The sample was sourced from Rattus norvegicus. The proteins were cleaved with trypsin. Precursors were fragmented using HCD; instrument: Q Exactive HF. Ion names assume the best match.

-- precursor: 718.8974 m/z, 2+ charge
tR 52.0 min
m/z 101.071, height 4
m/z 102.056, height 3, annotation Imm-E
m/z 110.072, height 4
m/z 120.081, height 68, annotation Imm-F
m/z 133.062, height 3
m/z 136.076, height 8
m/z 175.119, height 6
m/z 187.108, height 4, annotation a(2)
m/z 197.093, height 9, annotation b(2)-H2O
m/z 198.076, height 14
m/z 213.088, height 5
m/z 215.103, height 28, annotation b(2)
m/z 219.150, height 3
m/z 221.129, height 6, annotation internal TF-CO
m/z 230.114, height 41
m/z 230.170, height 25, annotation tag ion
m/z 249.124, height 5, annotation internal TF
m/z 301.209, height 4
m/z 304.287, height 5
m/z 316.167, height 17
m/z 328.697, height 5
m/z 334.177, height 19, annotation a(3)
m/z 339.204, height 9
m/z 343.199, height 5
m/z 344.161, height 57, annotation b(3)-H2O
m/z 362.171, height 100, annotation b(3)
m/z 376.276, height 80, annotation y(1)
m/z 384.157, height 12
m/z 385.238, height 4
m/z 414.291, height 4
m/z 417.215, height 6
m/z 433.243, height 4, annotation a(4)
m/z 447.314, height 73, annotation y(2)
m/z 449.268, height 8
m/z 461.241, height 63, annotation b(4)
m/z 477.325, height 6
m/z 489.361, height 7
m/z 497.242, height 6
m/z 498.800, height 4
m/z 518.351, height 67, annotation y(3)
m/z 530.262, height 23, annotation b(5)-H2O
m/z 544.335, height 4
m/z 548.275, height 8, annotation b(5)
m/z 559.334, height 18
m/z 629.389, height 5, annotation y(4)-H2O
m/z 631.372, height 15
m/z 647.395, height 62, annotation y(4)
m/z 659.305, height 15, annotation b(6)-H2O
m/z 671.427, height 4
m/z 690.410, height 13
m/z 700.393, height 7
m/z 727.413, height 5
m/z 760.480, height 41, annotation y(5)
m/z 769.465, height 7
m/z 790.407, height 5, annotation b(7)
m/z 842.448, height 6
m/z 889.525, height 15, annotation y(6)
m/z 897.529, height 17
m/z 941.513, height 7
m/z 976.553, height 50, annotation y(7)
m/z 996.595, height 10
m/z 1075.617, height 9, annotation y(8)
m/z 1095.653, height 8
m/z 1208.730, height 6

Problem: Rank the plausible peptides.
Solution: [Acetyl]-ATFVSELEAAK[TMT6plex] (0.99)

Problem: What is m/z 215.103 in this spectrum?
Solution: The ion observed at m/z 215.103 is b(2). It represents the first 2 residues (AT), charge 1+.

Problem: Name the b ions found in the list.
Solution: b2, b3, b4, b5 and b7.